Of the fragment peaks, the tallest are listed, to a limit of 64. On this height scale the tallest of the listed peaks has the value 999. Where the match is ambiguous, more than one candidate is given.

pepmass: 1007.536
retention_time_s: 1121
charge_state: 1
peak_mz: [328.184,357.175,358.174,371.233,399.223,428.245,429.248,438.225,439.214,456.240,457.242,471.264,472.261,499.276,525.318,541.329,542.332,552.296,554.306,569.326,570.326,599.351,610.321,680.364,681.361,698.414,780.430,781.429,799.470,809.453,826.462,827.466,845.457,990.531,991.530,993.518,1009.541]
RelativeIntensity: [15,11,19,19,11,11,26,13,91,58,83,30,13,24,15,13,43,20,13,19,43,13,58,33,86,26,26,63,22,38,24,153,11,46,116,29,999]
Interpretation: EVVAGIKEY
How sure: near certain
Alternatives: -
Formula: C46H74N10O15
Calculated monoisotopic mass: 1006.5335 Da
Bonds covered: 5 of 8
Observed mass: 1006.529 Da
What each peak is: b3 at 328.184, b4 at 399.223, a5 at 428.245, b5-H2O at 438.225, y3 at 439.214, b5 at 456.240, a6 at 541.329, y4 at 552.296, b6 at 569.326, y6 at 680.364, b8-NH3 at 809.453, b8 at 826.462, precursor-NH3 at 990.531

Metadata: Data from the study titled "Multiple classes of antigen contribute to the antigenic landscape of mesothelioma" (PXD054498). The sample derives from Homo sapiens. Sample conditions: material: pleural effusion cells; clinical group: epithelioid malignant pleural mesothelioma; extract: HLA class I peptides (W6/32 immunoprecipitation). Note that the peptides were measured with no protease digestion. Instrument for these spectra: Bruker Daltonics timsTOF series.